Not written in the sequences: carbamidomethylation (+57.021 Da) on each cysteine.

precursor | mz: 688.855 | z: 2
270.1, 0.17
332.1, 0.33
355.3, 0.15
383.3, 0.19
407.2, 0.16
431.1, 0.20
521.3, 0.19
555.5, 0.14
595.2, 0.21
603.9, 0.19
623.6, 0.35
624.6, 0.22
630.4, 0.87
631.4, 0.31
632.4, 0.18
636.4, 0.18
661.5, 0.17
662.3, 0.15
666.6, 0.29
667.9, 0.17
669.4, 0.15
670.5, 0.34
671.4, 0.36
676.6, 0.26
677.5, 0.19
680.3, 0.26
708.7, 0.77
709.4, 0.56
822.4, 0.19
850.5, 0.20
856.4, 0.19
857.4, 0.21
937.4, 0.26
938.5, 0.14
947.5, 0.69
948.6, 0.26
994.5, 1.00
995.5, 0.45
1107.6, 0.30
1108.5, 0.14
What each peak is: y3 +PYK at 407.2; y4 +N at 521.3; y5 +D at 636.4; y6 +W at 822.4; y7 +D at 937.4; y8 +G at 994.5; y9 +L at 1107.6; y10(2+) +V at 603.9; b3 +LGV at 270.1; b4 +L at 383.3; b8 at 856.4; a4 at 355.3; y7 13C at 938.5; y8 13C at 995.5; y9 13C at 1108.5
Putative IDs:
#1 LGVLGDWDNPYK [almost certain]
Modifications: none; Elemental formula: C64H93N15O19; Monoisotopic mass: 1375.6772 Da; Matched intensity: 33%; Bonds covered: 8 of 11; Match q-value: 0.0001; Observed mass: 1375.695 Da; Order not fixed by the main ion series: L1-G2, P10-K12

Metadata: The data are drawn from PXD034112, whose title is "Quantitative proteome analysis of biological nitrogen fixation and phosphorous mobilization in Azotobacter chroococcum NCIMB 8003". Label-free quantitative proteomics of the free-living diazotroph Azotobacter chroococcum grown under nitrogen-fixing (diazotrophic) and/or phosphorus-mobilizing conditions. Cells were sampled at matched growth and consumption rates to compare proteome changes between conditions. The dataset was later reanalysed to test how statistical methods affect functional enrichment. The sample: organism: Azotobacter chroococcum; strain: NCIMB 8003; material: cells. The digestion used trypsin. MS2 spectra: CID, acquired on Orbitrap Fusion. Expect fragment mass errors of up to 0.5 m/z.